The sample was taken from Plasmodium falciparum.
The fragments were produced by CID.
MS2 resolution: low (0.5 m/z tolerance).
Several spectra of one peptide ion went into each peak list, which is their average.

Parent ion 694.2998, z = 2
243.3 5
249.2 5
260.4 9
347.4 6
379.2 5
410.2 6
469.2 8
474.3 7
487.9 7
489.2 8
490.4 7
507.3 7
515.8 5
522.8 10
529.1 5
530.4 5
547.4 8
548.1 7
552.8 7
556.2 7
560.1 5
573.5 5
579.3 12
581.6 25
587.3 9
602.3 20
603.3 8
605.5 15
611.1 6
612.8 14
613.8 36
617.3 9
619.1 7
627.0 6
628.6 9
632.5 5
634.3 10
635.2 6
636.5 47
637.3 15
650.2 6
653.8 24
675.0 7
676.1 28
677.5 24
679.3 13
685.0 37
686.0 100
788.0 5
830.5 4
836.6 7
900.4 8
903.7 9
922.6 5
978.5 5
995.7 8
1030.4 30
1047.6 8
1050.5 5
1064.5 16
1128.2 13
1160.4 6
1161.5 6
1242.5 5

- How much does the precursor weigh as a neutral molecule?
  1386.585 Da. Working: subtract the proton mass 1.00728 from the m/z, then multiply by 2.

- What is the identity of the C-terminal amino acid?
  Lysine, i.e. K.

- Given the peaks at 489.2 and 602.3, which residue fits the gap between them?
  Observed 113.1, residue mass 113.1, matched to leucine or isoleucine (L/I).

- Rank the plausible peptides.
  KNS[+79.9663]M[+15.9949]NDINDLK (confidence 99%)

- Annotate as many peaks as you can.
  precursor-H2O++: 685.0
b9-H3PO4: 1030.4
y5: 602.3
b9: 1128.2
y2: 260.4
y4: 489.2
y5 isotope: 603.3
y9-H3PO4: 1047.6
b3: 410.2
y8: 978.5
y10-NH3: 1242.5
a4: 529.1
b9-H3PO4++: 515.8

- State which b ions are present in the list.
  b3 and b9.

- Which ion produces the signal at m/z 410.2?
  The ion b3 gives the peak at m/z 410.2; it corresponds to the first 3 residues (KNS), charge 1+.

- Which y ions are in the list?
  y2, y4, y5 and y8.